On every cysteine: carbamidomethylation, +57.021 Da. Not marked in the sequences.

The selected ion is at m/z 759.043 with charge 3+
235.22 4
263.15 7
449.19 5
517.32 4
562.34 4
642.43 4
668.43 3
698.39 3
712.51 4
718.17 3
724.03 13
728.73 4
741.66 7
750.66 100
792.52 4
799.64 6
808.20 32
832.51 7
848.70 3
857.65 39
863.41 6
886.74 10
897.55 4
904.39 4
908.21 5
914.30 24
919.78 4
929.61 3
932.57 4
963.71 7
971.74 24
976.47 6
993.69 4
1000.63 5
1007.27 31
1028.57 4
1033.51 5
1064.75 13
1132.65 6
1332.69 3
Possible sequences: {"FDADLVDPTVRVDGEEVAATR": "confident"}
Modified residues: none
Formula: C97H155N27O36
Theoretical neutral mass: 2274.1128 Da
Explained intensity: 70%
Bonds covered: 10 of 20
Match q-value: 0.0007
Observed mass: 2274.107 Da
Order not fixed by the main ion series: P8-D13, G14-E16, V17-A19, T20-R21
Marked peaks:
235.22 a2
263.15 b2
449.19 b4
517.32 y5
562.34 b5
750.66 y14^2
808.20 y15^2
832.51 y8
857.65 y16^2
914.30 y17^2
971.74 y18^2
1000.63 b19^2
1007.27 y19^2
1028.57 y10-18
1064.75 y20^2

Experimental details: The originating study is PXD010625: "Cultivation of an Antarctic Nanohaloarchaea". Recorded for this sample: run type: fraction series; organism: Candidatus Nanohaloarchaeum antarcticus with Halorubrum lacusprofundi (enrichment co-culture); material: cells (whole cell protein extract); extract: SDS-PAGE gel slice, in-gel trypsin digest; fraction: gel slice 52-95 kDa. The protease used was trypsin. Spectrometer: Orbitrap Fusion Lumos. Low-resolution MS/MS; allow 0.5 m/z on fragment masses.